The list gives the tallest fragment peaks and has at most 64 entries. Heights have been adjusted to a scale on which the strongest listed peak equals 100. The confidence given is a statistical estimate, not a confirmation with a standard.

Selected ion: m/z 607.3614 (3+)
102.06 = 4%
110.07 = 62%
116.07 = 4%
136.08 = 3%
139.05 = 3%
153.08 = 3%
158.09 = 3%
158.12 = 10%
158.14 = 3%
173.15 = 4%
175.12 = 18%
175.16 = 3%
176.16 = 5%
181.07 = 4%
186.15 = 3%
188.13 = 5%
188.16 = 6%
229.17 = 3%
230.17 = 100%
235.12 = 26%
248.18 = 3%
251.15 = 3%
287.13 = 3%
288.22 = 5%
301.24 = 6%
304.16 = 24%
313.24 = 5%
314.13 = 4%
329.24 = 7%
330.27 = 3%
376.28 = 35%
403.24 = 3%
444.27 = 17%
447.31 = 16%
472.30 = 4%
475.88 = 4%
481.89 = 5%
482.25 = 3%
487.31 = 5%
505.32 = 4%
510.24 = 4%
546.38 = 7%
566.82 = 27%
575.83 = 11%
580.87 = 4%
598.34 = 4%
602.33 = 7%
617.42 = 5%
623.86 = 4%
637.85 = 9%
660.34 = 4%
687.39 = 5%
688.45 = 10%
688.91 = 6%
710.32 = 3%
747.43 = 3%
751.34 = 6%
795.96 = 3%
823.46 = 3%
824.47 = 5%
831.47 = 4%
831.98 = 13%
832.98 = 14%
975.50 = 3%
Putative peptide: [TMT6plex]-VDSEK[TMT6plex]DAAVAK[TMT6plex], 99%
Chemical formula: C71[13C]12H141N16[15N]3O25 | Precursor mass error: -2.0 ppm | Explained intensity: 45% | Bonds covered: 8 of 10 | From protein: Calsequestrin-1 (Casq1, O09165) | Protein's organism: Mus musculus | Neutral mass: 1819.062 Da | Order not shown by the fragments: S3-E4, K5-D6
Matched peaks: imm. E = 102.06, cleaved tag = 230.17, a_1 = 301.24, b_1 = 329.24, y_1 = 376.28, b_2 = 444.27, y_2 = 447.31, y_3 = 546.38, b_6++ = 566.82, y_7++ = 580.87, b_7++ = 602.33, y_4 = 617.42, b_8++ = 637.85, b_4 = 660.34, b_9++ = 687.39, y_5 = 688.45, y_9++ = 688.91

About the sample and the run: Sample: Mus musculus. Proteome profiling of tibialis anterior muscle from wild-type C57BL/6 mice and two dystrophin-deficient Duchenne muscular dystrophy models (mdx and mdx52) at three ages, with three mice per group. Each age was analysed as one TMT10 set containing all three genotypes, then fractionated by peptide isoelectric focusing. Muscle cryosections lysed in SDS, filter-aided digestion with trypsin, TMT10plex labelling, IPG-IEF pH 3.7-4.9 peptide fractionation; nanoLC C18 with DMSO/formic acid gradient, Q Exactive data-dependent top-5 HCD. Sample details: strain: C57BL/6 background; material: tibialis anterior muscle; health: mixed: healthy and Duchenne muscular dystrophy models; multiplexed genotypes: wild type, mdx, mdx52 (3 mice each); fraction: IEF fraction 52. Protease used: trypsin. Peptides were fragmented with HCD and the spectra were recorded on Q Exactive.